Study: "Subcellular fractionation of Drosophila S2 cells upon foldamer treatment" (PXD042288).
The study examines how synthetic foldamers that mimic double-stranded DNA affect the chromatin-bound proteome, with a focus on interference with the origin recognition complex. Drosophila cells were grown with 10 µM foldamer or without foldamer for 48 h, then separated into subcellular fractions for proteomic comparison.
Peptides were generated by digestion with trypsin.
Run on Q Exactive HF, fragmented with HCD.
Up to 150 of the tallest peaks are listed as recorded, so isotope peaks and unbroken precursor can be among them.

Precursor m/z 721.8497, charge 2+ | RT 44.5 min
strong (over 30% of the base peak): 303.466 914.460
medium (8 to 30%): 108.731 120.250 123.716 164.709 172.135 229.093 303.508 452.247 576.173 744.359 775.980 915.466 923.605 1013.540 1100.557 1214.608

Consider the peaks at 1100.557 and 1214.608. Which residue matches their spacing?
Spacing 114.051 -> asparagine (N), residue mass 114.043.

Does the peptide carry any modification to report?
The answer is no.

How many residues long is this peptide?
Its length is 13 residues.

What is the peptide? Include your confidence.
- NNNSVGIYEFASK, almost certain

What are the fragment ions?
b2 (229.093), y4 (452.247), y6 (744.359), y8 (914.460), y8 iso1 (915.466), y9 (1013.540), y10 (1100.557), y11 (1214.608)

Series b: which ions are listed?
b2.

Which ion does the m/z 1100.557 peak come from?
The signal at m/z 1100.557 is annotated y10: the last 10 residues (SVGIYEFASK), charge 1+.